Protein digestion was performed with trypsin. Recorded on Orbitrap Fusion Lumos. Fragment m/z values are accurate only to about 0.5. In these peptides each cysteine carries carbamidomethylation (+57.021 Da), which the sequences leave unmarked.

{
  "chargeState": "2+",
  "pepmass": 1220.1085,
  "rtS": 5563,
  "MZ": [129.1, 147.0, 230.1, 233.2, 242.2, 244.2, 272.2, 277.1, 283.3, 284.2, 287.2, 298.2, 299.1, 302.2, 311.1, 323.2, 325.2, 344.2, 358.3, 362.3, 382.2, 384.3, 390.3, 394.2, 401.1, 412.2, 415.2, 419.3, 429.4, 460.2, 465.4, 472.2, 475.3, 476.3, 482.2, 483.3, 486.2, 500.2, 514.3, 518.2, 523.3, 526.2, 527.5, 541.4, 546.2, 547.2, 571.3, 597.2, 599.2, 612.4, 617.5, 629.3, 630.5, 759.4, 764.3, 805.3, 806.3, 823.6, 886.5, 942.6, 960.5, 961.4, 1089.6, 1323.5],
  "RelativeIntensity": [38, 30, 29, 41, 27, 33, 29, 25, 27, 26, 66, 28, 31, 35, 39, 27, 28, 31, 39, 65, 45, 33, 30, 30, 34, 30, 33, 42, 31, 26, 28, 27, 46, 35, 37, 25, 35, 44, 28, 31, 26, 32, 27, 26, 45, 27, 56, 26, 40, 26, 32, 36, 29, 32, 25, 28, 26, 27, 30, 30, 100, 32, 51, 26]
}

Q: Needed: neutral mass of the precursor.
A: With 1.00728 as the proton mass, (m/z − 1.00728) × 2 = 2438.202 Da.

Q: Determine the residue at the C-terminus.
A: Lysine (K)

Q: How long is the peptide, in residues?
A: 24 residues.

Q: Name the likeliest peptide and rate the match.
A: TQGAAAFEGAVIAYEPVW(diox)AIGTGK
Conf.: strong

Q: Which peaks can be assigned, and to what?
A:
147.0	y1
362.3	y4
475.3	y5
546.2	y6
764.3	y7
960.5	y9
1089.6	y10
1323.5	y12
230.1	b2
287.2	b3
358.3	b4
429.4	b5
500.2	b6
129.1	y1-H2O
823.6	y16-H2O^2
412.2	b5-NH3
629.3	b7-H2O
886.5	b10-H2O
472.2	a6
805.3	a9
961.4	y9 iso1

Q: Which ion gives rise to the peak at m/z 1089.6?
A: mz=1089.6; ion=y10; description=the last 10 residues (EPVWAIGTGK), charge 1+

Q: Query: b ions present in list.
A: b2, b3, b4, b5 and b6.